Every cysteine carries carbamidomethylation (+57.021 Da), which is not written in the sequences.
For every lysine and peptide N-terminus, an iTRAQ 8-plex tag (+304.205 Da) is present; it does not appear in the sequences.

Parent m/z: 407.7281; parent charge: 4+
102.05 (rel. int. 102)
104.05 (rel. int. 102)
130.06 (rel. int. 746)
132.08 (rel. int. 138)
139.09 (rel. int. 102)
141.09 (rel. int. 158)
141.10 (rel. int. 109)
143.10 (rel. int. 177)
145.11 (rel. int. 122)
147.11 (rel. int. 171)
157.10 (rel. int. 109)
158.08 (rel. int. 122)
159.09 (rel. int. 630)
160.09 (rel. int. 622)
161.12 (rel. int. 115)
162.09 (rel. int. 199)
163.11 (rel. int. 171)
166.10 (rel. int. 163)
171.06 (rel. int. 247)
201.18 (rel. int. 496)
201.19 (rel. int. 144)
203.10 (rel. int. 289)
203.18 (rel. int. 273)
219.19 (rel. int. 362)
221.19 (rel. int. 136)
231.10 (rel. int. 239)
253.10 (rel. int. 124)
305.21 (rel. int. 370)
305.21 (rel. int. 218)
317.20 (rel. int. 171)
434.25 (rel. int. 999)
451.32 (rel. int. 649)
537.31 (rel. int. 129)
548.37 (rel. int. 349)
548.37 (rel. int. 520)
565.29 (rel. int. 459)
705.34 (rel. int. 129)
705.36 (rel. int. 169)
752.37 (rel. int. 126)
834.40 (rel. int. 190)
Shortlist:
  EMWTEVPK [very high]
PTMs: only the fixed ones; Chemical formula: C60[13C]14H118N16[15N]2O20S; Explained intensity: 36%; Bonds covered: 4 of 7; Source protein: Small nuclear ribonucleoprotein Sm D2 (Snrpd2, P62317); Position in protein: 72-79; Stretches of unproven order: W3-V6
Peak identities:
104.05	immonium M
159.09	immonium W
305.21	whole tag
434.25	b1
451.32	y1
537.31	a2
548.37	y2
565.29	b2
834.40	b4-H2O

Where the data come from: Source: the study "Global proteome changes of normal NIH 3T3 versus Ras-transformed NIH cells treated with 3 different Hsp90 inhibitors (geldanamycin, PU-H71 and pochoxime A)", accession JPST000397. The sample originates from Mus musculus. Experimental condition: material: cultured fibroblast cells; time: 24 h treatment; medium: DMEM with 10% fetal bovine serum; mixed in run: normal NIH-3T3 and Ras-transformed NIH-3T3 cells treated with vehicle (DMSO), geldanamycin, PU-H71 or pochoxime A. The digestion used trypsin. Note that the instrument was TripleTOF 5600.